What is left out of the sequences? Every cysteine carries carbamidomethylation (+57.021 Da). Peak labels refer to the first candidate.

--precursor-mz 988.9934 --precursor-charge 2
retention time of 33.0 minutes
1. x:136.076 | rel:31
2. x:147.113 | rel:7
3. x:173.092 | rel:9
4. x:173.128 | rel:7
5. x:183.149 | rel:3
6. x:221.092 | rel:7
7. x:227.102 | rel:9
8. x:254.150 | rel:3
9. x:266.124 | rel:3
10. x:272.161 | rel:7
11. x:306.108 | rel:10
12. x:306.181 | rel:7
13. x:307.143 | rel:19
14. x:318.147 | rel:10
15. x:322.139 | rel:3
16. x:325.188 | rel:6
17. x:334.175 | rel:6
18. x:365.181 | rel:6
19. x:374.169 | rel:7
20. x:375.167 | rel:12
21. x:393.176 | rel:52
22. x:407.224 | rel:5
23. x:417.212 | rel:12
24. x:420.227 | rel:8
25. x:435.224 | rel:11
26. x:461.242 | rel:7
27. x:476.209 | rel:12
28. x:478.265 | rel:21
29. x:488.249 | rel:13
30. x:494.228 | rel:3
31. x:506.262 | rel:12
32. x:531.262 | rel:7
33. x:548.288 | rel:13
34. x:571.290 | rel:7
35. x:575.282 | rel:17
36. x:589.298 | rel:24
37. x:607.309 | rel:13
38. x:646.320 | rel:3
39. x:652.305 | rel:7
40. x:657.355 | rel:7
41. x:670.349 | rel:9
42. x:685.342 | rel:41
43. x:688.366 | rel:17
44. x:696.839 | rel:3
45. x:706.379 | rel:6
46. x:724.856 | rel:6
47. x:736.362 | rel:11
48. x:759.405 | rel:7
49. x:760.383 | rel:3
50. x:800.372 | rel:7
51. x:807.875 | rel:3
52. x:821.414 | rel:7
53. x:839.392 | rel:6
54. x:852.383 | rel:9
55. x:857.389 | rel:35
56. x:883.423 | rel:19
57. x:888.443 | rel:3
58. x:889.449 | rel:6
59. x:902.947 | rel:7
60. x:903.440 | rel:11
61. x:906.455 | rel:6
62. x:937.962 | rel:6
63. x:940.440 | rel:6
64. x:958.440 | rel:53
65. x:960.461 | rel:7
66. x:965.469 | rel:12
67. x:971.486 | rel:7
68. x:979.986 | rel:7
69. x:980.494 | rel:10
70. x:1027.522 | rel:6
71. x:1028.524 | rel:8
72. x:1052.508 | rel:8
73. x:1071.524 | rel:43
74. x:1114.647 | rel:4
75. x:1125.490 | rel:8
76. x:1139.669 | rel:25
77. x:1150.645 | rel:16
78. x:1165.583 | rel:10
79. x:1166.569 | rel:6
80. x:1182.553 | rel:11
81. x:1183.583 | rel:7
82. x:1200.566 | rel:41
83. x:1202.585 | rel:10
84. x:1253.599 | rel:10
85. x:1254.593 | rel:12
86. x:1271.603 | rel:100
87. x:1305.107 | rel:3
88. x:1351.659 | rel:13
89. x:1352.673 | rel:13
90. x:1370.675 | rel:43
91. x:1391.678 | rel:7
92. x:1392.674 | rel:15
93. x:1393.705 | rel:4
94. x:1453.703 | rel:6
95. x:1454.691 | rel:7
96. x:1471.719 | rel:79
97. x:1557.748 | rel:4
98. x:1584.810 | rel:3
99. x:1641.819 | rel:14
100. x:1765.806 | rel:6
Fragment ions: 147.113 y1 +K; 307.143 y2 +C; 420.227 y3 +L; 548.288 y4 +Q; 685.342 y5 +H; 800.372 y6 +D; 857.389 y7 +G; 958.440 y8 +T; 1071.524 y9 +L; 1200.566 y10 +E; 1271.603 y11 +A; 1370.675 y12 +V; 1471.719 y13 +T; 736.362 y13^2+; 1584.810 y14 +I; 1641.819 y15 +G; 821.414 y15^2+; 902.947 y16^2+ +Y; 173.092 b2 +AT; 393.176 b4 +YG; 506.262 b5 +I; 607.309 b6 +T; 706.379 b7 +V; 906.455 b9 +AE; 1557.748 b15; 531.262 y4-NH3; 839.392 y7-H2O; 940.440 y8-H2O; 1182.553 y10-H2O; 1253.599 y11-H2O; 1352.673 y12-H2O; 1453.703 y13-H2O; 1454.691 y13-NH3; 318.147 b3-H2O; 375.167 b4-H2O; 488.249 b5-H2O; 589.298 b6-H2O; 688.366 b7-H2O; 759.405 b8-H2O; 888.443 b9-H2O; 365.181 a4; 478.265 a5; 979.986 precursor-H2O^2+; 221.092 int. YG; 254.150 int. GIT-H2O; 266.124 int. HQ; 272.161 int. GIT; 322.139 int. TYG; 334.175 int. YGI; 435.224 int. TYGI; 136.076 imm. Y; 980.494 precursor-H2O^2+ iso1; 1254.593 y11-H2O iso1
Candidates, best first:
#1 ATYGITVAELTGDHQLCK	99%
Modified residues: only the fixed ones
Monoisotopic mass: 1975.9673 Da
Precursor error: +2.5 ppm
Intensity explained: 70%
Cleavages seen: 16 of 17
Source protein: U5 small nuclear ribonucleoprotein 200 kDa helicase (SNRNP200, O75643)
Protein positions: 560-577
Species: Homo sapiens
Measured neutral mass: 1975.972 Da
Order taken from the database: A1-T2

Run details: Source species: Homo sapiens. MS2 fragmentation method: HCD.